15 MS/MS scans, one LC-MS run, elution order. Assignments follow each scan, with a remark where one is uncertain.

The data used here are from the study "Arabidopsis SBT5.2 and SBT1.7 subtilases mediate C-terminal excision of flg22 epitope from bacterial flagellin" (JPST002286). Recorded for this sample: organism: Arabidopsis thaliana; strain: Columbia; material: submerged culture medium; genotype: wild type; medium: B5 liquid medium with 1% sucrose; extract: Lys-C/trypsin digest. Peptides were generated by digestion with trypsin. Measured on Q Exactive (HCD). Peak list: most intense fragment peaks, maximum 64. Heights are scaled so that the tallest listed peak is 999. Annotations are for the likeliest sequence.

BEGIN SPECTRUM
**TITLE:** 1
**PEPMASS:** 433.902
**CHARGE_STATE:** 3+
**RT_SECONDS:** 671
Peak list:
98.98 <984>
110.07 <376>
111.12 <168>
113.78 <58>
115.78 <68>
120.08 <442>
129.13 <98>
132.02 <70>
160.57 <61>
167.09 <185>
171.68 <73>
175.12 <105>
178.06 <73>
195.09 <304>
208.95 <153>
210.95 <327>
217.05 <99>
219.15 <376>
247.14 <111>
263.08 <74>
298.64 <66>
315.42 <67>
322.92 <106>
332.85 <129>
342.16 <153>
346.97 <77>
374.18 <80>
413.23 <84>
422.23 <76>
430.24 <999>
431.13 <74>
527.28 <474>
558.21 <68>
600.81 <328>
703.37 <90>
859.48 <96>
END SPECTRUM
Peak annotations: 175.12 [y1 +R], 859.48 [y8], 430.24 [y8++], 332.85 [y9+++ +H], 527.28 [y10++ +G], 600.81 [y11++ +F], 247.14 [b2 +VF], 219.15 [a2], 167.09 [int. GH-CO], 195.09 [int. GH], 342.16 [int. FGH], 110.07 [imm. H], 120.08 [imm. F]
Candidates:
  VFGHPASTATRR | 0.90
PTMs: none; Formula: C56H90N20O16

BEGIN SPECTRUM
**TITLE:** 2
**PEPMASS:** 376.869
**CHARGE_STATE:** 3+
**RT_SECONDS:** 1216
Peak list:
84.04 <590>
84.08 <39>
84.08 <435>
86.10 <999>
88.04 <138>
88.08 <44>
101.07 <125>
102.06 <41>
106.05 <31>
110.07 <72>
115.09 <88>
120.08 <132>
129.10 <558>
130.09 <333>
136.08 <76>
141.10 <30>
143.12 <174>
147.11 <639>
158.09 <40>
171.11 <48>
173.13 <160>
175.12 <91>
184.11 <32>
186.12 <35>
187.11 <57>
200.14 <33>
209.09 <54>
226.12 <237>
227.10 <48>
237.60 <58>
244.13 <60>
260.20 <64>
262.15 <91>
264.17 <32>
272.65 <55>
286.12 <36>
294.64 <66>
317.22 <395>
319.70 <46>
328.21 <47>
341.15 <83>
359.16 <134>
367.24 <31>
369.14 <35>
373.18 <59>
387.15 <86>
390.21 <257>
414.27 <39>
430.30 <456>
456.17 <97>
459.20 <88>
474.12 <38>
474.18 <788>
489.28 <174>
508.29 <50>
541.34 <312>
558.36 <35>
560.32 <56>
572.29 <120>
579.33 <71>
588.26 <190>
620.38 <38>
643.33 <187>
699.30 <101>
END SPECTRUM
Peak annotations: 147.11 [y1 +K], 260.20 [y2 +I], 317.22 [y3 +G], 430.30 [y4 +L], 558.36 [y5 +Q], 328.21 [y6++ +P], 244.13 [b2 +DK], 359.16 [b3 +D], 474.18 [b4 +D], 237.60 [b4++], 286.12 [b5++ +P], 699.30 [b6 +Q], 129.10 [y1-H2O], 130.09 [y1-NH3], 541.34 [y5-NH3], 319.70 [y6-NH3++], 226.12 [b2-H2O], 227.10 [b2-NH3], 341.15 [b3-H2O], 456.17 [b4-H2O], 88.04 [a1], 143.12 [int. LG-CO], 171.11 [int. LG], 84.04 [imm. Q-NH3], 84.08 [imm. K-NH3], 86.10 [imm. L/I], 101.07 [imm. Q]
Candidates:
  DKDDPQLGIK | 0.99
PTMs: none; Formula: C48H81N13O18

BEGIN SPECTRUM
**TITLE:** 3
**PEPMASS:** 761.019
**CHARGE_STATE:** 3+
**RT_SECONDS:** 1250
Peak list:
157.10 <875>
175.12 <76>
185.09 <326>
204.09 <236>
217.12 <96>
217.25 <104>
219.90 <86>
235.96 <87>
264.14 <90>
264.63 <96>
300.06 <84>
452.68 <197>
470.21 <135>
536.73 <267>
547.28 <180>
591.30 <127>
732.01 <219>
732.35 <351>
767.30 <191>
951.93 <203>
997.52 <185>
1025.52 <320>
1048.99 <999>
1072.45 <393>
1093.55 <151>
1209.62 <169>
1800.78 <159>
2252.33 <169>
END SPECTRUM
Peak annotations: 470.21 [y3 +C[+57.0215]YK], 767.30 [y5 +C[+57.0215]H], 452.68 [y6++ +H], 1072.45 [y8 +PA], 536.73 [y8++], 1048.99 [y18++], 732.01 [y19+++ +P], 185.09 [b2 +SP], 1209.62 [b12], 157.10 [a2], 732.35 [y19+++ isotope]
Candidates:
  SPPVC[+57.0215]AGRVEGVPAHC[+57.0215]HC[+57.0215]YK | 0.90
PTMs: carbamidomethylation on C5, carbamidomethylation on C16 and carbamidomethylation on C18; Formula: C96H149N31O28S3

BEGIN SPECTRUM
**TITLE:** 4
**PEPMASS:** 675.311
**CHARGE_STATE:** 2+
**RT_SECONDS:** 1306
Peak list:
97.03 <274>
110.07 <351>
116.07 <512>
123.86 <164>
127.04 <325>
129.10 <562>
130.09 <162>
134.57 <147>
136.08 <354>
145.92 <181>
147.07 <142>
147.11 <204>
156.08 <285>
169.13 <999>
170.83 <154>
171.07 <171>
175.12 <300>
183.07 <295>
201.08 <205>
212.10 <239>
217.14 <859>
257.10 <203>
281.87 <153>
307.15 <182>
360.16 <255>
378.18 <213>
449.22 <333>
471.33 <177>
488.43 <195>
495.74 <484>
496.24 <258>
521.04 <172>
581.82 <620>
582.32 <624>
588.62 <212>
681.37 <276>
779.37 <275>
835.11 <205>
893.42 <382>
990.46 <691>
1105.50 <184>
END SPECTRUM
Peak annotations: 147.11 [y1 +K], 307.15 [y2 +C[+57.0215]], 378.18 [y3 +A], 449.22 [y4 +A], 779.37 [y8], 893.42 [y9 +N], 990.46 [y10 +P], 495.74 [y10++], 1105.50 [y11 +D], 360.16 [b3 +IMD], 129.10 [y1-H2O], 130.09 [y1-NH3], 217.14 [a2]
Candidates:
  IMDPNSGSVAAC[+57.0215]K | 0.99
PTMs: carbamidomethylation on C12; Formula: C54H92N16O20S2

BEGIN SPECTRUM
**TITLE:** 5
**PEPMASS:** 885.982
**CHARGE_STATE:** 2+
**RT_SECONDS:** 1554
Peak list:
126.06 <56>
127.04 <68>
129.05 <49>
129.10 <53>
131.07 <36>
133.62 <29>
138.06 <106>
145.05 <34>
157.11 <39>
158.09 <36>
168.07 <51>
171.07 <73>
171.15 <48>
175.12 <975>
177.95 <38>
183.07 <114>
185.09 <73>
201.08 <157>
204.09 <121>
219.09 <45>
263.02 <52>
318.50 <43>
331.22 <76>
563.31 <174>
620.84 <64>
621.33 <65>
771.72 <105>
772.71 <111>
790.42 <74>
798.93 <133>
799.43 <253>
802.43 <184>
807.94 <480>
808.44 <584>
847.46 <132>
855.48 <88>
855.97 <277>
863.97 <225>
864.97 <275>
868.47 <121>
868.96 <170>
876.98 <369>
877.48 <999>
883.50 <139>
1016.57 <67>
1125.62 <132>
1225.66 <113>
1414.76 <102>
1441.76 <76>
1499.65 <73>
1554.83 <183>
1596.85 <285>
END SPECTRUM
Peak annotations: 175.12 [y1 +R], 331.22 [y2 +R], 807.94 [y14++], 883.50 [b8], 1225.66 [b11 +NVE], 1596.85 [b14 +TNR], 798.93 [b14++], 157.11 [y1-H2O], 158.09 [y1-NH3], 790.42 [b14-NH3++], 876.98 [prec-H2O++], 877.48 [prec-NH3++], 799.43 [b14++ isotope], 808.44 [y14++ isotope]
Candidates:
  RLASINVENVETNRR | 0.90
PTMs: none; Formula: C72H127N27O25

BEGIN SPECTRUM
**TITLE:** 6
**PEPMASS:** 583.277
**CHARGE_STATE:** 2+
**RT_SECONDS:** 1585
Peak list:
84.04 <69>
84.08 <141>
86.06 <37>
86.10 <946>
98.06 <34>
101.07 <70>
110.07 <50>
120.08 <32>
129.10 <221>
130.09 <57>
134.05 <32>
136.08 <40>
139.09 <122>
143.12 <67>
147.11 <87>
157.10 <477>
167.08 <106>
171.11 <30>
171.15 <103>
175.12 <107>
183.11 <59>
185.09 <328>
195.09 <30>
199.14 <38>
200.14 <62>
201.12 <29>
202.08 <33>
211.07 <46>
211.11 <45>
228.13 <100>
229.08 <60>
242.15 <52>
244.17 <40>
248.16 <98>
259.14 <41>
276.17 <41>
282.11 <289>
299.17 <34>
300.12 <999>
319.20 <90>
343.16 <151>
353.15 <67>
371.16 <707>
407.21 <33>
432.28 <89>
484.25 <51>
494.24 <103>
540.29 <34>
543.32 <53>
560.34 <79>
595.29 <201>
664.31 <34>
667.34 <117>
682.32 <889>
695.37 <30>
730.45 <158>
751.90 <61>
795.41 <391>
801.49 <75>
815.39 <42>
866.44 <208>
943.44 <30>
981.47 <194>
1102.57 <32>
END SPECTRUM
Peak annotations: 175.12 [y1 +R], 682.32 [y5], 795.41 [y6 +L], 866.44 [y7 +A], 300.12 [b3 +DPS], 371.16 [b4 +A], 484.25 [b5 +L], 664.31 [y5-H2O], 282.11 [b3-H2O], 353.15 [b4-H2O], 185.09 [a2], 343.16 [a4], 84.04 [imm. E-H2O], 86.10 [imm. L/I], 136.08 [imm. Y]
Candidates:
  DPSALYETNR | 0.70
  DPSLAYETNR | 0.05

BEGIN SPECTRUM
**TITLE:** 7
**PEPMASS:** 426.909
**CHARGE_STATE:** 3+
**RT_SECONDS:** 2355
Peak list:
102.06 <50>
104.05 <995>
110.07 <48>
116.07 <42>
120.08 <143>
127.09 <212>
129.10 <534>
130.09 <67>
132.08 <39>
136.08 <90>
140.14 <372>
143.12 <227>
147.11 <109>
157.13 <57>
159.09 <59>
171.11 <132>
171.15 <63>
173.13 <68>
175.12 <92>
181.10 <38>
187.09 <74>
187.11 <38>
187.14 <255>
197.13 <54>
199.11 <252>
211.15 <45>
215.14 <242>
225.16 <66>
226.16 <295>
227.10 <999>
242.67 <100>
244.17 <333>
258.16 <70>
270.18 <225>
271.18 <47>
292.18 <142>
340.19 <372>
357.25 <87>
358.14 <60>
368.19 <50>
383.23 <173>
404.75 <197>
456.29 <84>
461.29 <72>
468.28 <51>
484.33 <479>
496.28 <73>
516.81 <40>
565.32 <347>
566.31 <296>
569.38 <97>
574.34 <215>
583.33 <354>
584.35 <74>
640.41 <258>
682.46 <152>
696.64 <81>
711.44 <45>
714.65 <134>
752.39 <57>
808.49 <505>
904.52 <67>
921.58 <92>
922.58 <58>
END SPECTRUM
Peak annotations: 147.11 [y1 +K], 244.17 [y2 +P], 357.25 [y3 +L], 292.18 [y5++ +PE], 711.44 [y6 +K], 808.49 [y7 +P], 404.75 [y7++], 921.58 [y8 +I], 461.29 [y8++], 574.34 [y10++ +PE], 383.23 [y10+++], 358.14 [b3 +MPE], 129.10 [y1-H2O], 130.09 [y1-NH3], 226.16 [y2-H2O], 468.28 [y4-H2O], 566.31 [y5-NH3], 516.81 [y9-H2O++], 340.19 [int. PEI], 102.06 [imm. E], 104.05 [imm. M]
Candidates:
  MPEIPKPELPK | 0.99
PTMs: none; Formula: C59H99N13O16S

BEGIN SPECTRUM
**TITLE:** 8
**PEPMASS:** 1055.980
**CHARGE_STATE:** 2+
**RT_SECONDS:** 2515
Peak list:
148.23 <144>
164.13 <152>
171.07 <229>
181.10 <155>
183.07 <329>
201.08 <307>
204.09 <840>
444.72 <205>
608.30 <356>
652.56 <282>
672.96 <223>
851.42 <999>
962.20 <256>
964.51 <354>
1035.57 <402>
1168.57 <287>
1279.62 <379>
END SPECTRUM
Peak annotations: 608.30 [y6], 851.42 [y9 +GSV], 964.51 [y10 +L], 1279.62 [y13 +EDA]
Candidates:
  AGEALDM[+15.9949]QEDALGSVTSTGSR | 0.60

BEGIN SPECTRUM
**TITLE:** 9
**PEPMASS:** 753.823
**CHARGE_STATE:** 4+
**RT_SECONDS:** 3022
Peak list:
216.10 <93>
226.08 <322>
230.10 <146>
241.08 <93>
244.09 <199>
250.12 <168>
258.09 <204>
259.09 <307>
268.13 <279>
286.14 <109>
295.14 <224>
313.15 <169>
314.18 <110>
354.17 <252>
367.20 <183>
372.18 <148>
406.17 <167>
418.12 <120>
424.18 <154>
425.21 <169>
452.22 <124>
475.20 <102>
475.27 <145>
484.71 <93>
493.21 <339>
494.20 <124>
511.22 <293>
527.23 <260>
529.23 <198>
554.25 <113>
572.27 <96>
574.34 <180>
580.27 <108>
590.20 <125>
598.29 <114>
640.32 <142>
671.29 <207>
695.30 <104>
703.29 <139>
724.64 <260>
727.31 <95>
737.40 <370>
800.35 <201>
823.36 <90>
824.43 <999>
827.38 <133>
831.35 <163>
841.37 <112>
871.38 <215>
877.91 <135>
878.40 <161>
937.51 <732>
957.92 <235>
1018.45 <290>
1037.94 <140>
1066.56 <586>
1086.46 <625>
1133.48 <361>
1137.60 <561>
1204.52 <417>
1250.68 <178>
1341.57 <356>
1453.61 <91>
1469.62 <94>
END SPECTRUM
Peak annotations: 367.20 [y3 +GYK], 527.23 [y4 +C[+57.0215]], 640.32 [y5 +L], 800.35 [y6 +C[+57.0215]], 871.38 [y7 +A], 1018.45 [y8 +F], 1133.48 [y9 +D], 1204.52 [y10 +A], 1341.57 [y11 +H], 671.29 [y11++], 827.38 [y14++ +ALQ], 877.91 [y15++ +T], 957.92 [y16++ +C[+57.0215]], 1037.94 [y17++ +C[+57.0215]], 1086.46 [y18++ +P], 724.64 [y18+++], 244.09 [b2 +EN], 529.23 [b5 +PTS], 841.37 [b8 +PSQ], 226.08 [b2-H2O], 424.18 [b4-H2O], 511.22 [b5-H2O], 695.30 [b7-H2O], 823.36 [b8-H2O], 216.10 [a2], 313.15 [a3], 230.10 [int. PC[+57.0215]-CO], 258.09 [int. PC[+57.0215]], 268.13 [int. PTS-H2O], 286.14 [int. PTS], 418.12 [int. PC[+57.0215]C[+57.0215]], 598.29 [int. PTSPSQ], 703.29 [int. PC[+57.0215]C[+57.0215]TAL], 878.40 [y15++ isotope]
Candidates:
  ENPTSPSQPC[+57.0215]C[+57.0215]TALQHADFAC[+57.0215]LC[+57.0215]GYK | 0.99
PTMs: carbamidomethylation on C10, carbamidomethylation on C11, carbamidomethylation on C21 and carbamidomethylation on C23; Formula: C125H190N36O43S4

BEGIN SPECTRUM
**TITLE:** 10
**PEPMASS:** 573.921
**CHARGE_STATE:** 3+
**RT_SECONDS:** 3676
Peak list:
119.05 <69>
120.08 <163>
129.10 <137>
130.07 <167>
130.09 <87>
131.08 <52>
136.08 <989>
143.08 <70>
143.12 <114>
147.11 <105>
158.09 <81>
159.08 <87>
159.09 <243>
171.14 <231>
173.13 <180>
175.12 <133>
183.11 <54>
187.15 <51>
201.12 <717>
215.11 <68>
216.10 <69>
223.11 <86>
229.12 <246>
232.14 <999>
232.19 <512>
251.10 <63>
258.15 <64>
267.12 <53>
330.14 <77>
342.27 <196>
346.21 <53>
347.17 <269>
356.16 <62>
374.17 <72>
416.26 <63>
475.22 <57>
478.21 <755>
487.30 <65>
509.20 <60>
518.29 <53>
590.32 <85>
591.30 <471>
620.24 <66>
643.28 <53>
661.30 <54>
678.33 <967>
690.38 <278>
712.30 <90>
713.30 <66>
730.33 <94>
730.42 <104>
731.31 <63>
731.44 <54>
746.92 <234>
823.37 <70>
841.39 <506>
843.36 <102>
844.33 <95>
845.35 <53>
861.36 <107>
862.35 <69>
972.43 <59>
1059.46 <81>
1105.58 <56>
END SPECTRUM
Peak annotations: 175.12 [y1 +R], 232.14 [y2 +G], 347.17 [y3 +D], 478.21 [y4 +M], 591.30 [y5 +L], 678.33 [y6 +S], 841.39 [y7 +Y], 972.43 [y8 +M], 1059.46 [y9 +S], 159.08 [b2 +TG], 374.17 [b4 +TN], 475.22 [b5 +T], 158.09 [y1-NH3], 215.11 [y2-NH3], 330.14 [y3-NH3], 823.37 [y7-H2O], 356.16 [b4-H2O], 643.28 [b6-H2O], 861.36 [b8-H2O], 862.35 [b8-NH3], 131.08 [a2], 173.13 [int. SL-CO], 183.11 [int. SL-H2O], 201.12 [int. SL], 216.10 [int. TN], 223.11 [int. YS-CO], 251.10 [int. YS], 136.08 [imm. Y], 159.09 [imm. W]
Candidates:
  TGTNTWSMYSLMDGR | 0.99
PTMs: none; Formula: C72H110N20O25S2

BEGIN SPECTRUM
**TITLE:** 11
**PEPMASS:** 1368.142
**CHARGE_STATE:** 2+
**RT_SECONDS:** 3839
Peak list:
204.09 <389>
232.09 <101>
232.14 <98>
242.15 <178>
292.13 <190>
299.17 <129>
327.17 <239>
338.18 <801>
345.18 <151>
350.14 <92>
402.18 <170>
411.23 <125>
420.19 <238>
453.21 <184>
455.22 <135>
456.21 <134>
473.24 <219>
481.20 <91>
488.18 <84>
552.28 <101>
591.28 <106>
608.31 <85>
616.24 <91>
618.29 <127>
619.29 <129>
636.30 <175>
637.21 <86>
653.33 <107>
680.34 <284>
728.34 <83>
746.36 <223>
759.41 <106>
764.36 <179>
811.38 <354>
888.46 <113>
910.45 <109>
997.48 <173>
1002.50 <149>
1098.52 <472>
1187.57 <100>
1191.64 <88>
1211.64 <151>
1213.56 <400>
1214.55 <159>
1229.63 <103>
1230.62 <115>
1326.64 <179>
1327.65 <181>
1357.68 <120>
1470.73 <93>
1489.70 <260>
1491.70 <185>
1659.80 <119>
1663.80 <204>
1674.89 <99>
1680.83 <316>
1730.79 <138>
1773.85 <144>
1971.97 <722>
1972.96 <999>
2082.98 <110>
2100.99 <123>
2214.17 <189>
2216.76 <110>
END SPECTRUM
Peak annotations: 338.18 [y2 +YR], 453.21 [y3 +D], 552.28 [y4 +V], 680.34 [y5 +Q], 811.38 [y6 +M], 910.45 [y7 +V], 997.48 [y8 +S], 1098.52 [y9 +T], 1213.56 [y10 +D], 1326.64 [y11 +L], 1489.70 [y12 +Y], 1659.80 [y14 +GI], 1773.85 [y16 +GG], 1971.97 [y18 +PT], 232.09 [b3 +SGS], 345.18 [b4 +I], 473.24 [b5 +Q], 636.30 [b6 +Y], 764.36 [b7 +Q], 2082.98 [y19-NH3], 327.17 [b4-H2O], 455.22 [b5-H2O], 456.21 [b5-NH3], 618.29 [b6-H2O], 608.31 [a6], 242.15 [int. IQ], 292.13 [int. QY], 420.19 [int. QYQ], 1327.65 [y11 isotope], 1972.96 [y18 isotope]
Candidates:
  SGSIQYQPTGGGIYLDTSVMQVDYR | 0.90
PTMs: none; Formula: C119H183N31O41S

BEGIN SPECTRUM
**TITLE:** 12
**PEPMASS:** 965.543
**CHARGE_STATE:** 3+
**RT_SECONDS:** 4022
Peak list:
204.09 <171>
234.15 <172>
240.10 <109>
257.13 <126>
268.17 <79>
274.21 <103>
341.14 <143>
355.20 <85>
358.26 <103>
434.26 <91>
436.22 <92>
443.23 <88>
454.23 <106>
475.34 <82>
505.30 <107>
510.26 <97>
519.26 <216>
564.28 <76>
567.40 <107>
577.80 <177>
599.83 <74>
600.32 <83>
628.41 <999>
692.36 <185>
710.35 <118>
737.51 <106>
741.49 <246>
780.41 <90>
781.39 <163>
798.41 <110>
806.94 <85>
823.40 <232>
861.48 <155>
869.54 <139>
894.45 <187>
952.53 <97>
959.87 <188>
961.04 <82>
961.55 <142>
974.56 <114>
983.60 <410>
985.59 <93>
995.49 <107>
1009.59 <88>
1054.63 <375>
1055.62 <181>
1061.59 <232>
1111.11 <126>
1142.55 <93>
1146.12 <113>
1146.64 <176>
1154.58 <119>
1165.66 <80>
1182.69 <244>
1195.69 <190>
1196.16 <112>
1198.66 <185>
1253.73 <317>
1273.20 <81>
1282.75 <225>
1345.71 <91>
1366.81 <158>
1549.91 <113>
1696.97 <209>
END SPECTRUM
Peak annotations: 234.15 [y2 +SK], 434.26 [y4 +TV], 505.30 [y5 +A], 861.48 [y9], 974.56 [y10 +L], 1061.59 [y11 +S], 1198.66 [y12 +H], 599.83 [y12++], 1345.71 [y13 +F], 806.94 [y16++ +PVA], 567.40 [b5], 737.51 [b7 +GL], 1282.75 [b13], 1549.91 [b16 +PVA], 1696.97 [b17 +F], 961.04 [b19++ +HS], 1146.12 [b23++], 798.41 [y16-NH3++], 952.53 [b19-NH3++], 1273.20 [b26-NH3++], 959.87 [prec-NH3+++], 268.17 [int. PVA], 355.20 [int. SPVA], 600.32 [y12++ isotope], 961.55 [b19++ isotope], 1146.64 [b23++ isotope]
Candidates:
  RIALIGLGQSVSSPVAFHSLGEAVATVSK | 0.90
PTMs: none; Formula: C129H216N36O39

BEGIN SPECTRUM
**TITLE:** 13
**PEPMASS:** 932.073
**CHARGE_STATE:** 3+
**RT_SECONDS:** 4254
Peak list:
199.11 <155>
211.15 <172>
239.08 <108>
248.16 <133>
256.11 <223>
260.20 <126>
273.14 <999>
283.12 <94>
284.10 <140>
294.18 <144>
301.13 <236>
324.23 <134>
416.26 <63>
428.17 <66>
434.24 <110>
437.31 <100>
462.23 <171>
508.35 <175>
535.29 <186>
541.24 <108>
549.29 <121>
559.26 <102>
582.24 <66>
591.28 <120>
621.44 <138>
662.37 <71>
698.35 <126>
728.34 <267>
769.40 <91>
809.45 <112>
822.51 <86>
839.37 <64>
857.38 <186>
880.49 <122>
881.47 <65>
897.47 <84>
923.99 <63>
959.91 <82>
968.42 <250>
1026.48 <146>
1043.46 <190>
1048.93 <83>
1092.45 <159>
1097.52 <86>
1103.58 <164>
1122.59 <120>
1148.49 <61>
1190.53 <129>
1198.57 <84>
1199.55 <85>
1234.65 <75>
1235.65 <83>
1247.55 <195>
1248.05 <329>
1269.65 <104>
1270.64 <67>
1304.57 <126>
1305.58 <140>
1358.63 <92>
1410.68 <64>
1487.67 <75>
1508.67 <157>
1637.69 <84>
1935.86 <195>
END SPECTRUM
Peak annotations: 462.23 [y3 +WEK], 591.28 [y4 +E], 728.34 [y5 +H], 857.38 [y6 +E], 1190.53 [y8 +FW], 1304.57 [y9 +N], 1508.67 [y11 +GF], 1637.69 [y12 +E], 1935.86 [y15 +PSN], 968.42 [y15++], 1148.49 [y18++ +LSC[+57.0215]], 1247.55 [y20++ +PT], 301.13 [b2 +NW], 1043.46 [b9], 839.37 [y6-H2O], 959.91 [y15-NH3++], 283.12 [b2-H2O], 284.10 [b2-NH3], 273.14 [a2], 199.11 [int. PT], 559.26 [int. PTLSC[+57.0215]], 1248.05 [y20++ isotope], 1305.58 [y9 isotope]
Candidates:
  NWPTLSC[+57.0215]PSNEGFNFWEHEWEK | 0.99
PTMs: carbamidomethylation on C7; Formula: C128H168N32O38S

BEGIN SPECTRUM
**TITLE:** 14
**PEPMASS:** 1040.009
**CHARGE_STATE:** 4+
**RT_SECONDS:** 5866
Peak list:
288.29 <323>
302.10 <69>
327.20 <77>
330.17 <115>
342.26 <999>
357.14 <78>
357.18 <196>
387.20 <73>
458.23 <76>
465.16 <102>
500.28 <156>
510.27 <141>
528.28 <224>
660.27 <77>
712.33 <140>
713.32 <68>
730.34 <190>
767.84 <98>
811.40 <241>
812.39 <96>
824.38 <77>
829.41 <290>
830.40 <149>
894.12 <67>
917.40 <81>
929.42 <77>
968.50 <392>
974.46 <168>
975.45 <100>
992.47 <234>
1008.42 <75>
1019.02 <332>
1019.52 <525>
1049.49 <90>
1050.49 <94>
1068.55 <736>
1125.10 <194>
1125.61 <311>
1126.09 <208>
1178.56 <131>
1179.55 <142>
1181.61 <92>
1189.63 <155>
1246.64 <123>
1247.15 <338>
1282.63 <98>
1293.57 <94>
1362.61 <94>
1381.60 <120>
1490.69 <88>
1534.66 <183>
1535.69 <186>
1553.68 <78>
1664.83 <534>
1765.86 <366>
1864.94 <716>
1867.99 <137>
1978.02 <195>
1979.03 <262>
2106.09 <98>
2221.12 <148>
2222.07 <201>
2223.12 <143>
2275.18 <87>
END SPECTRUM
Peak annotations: 387.20 [y3 +DPR], 968.50 [y17++], 1019.02 [y18++ +T], 1068.55 [y19++ +V], 1125.10 [y20++ +L], 1246.64 [y22++ +DQ], 1664.83 [y30++], 528.28 [b7], 730.34 [b9 +SD], 829.41 [b10 +V], 992.47 [b11 +Y], 1049.49 [b12 +G], 1293.57 [b14 +ED], 2222.07 [b23], 1178.56 [y10-NH3], 510.27 [b7-H2O], 712.33 [b9-H2O], 811.40 [b10-H2O], 974.46 [b11-H2O], 1534.66 [b17-H2O], 500.28 [a7], 302.10 [int. GED], 330.17 [int. TLD], 357.18 [int. LDQ], 458.23 [int. TLDQ], 465.16 [int. YGED], 1019.52 [y18++ isotope], 1050.49 [b12 isotope], 1125.61 [y20++ isotope]
Candidates:
  SGVGGGISDVYGEDSATLDQLVTPWVTSVASGYTLMRDPR | 0.90
PTMs: none; Formula: C180H282N48O63S

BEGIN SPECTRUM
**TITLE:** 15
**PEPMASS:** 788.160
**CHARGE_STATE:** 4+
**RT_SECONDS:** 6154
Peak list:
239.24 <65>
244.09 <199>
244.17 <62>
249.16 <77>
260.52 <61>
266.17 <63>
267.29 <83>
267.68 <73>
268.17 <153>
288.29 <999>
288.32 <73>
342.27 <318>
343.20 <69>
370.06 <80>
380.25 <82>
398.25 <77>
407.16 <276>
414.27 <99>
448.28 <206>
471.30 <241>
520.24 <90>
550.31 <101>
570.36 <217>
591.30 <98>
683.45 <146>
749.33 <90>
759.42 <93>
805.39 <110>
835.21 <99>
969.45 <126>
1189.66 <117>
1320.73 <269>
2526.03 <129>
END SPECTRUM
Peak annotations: 414.27 [y4], 471.30 [y5 +G], 570.36 [y6 +V], 683.45 [y7 +L], 1320.73 [y12], 244.09 [b2 +NE], 407.16 [b3 +Y], 520.24 [b4 +L], 268.17 [int. GPI]
Candidates:
  NEYLAGDFVSLADLAHLPFTEYLVGPIGK | 0.90
PTMs: none; Formula: C148H221N33O43